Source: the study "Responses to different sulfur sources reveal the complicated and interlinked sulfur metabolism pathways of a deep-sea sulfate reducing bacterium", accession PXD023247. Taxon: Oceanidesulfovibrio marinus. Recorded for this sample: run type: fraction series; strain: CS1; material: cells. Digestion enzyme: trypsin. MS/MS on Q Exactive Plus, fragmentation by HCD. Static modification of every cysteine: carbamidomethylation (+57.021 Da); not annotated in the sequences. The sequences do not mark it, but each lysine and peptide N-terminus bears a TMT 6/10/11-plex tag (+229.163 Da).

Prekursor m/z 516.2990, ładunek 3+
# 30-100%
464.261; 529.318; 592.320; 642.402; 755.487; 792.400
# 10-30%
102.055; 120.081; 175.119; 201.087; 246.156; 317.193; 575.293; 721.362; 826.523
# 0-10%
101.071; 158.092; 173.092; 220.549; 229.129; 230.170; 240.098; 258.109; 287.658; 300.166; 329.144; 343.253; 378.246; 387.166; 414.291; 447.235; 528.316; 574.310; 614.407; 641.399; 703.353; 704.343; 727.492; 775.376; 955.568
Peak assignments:
m/z 101.071: immonium Q
m/z 102.055: immonium E
m/z 120.081: immonium F
m/z 158.092: y1-NH3
m/z 173.092: internal AE-CO
m/z 175.119: y1
m/z 201.087: internal AE
m/z 229.129: y2-NH3
m/z 230.170: intact tag
m/z 240.098: internal EQ-H2O
m/z 246.156: y2
m/z 258.109: internal EQ
m/z 300.166: y3-NH3
m/z 317.193: y3
m/z 329.144: internal AEQ
m/z 343.253: b1
m/z 414.291: b2
m/z 447.235: y4-NH3
m/z 464.261: y4
m/z 529.318: b3
m/z 575.293: y5-NH3
m/z 592.320: y5
m/z 614.407: a4
m/z 642.402: b4
m/z 703.353: y6-H2O
m/z 704.343: y6-NH3
m/z 721.362: y6
m/z 727.492: a5
m/z 755.487: b5
m/z 775.376: y7-NH3
m/z 792.400: y7
m/z 826.523: b6
m/z 955.568: b7
Proposed peptide: LADLLAEQFAAR
Certainty: 0.99
Modifications: only the fixed ones
Chemical formula: C67[13C]4H116N17[15N]O20
Calculated mass: 1545.8718 Da
Precursor mass error: +2.2 ppm
Intensity explained: 95%
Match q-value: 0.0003
Protein match: Glutamate--tRNA ligase (gltX, A0ABX6NET2)
Measured neutral mass: 1545.875 Da
Order taken from the database: none